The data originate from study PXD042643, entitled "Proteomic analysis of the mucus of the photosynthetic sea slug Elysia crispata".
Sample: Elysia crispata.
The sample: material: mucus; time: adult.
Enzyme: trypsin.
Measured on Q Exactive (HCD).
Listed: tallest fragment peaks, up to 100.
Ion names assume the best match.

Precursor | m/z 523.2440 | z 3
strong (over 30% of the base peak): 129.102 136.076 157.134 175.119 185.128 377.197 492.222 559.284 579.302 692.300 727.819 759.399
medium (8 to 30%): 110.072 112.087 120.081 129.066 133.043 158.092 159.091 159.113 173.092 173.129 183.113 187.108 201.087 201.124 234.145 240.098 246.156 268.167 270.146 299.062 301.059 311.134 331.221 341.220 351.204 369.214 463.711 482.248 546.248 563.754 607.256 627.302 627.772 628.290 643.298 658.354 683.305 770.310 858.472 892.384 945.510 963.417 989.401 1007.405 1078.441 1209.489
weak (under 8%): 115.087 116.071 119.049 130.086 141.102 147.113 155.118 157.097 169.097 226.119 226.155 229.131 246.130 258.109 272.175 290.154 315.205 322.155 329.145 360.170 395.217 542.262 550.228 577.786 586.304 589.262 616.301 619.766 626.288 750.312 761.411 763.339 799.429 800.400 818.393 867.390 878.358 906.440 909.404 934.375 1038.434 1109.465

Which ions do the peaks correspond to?
175.119	y1
246.156	y2
377.197	y3
492.222	y4
607.256	y5
770.310	y6
463.711	y7^2+
563.754	y9^2+
627.772	y10^2+
692.300	y11^2+
727.819	y12^2+
185.128	b2
158.092	y1-NH3
229.131	y2-NH3
360.170	y3-NH3
1038.434	y8-NH3
1109.465	y9-NH3
683.305	y11-H2O^2+
157.134	a2
311.134	internal AEQ-H2O
329.145	internal AEQ
550.228	internal RYDD
112.087	Imm-R-NH3
136.076	Imm-Y

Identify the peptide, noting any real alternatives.
LAEQAERYDDMAR
Probability correct: 99%

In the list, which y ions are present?
y1, y2, y3, y4, y5, y6, y7, y9, y10, y11 and y12.

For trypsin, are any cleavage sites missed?
The sequence shows 1: after R7.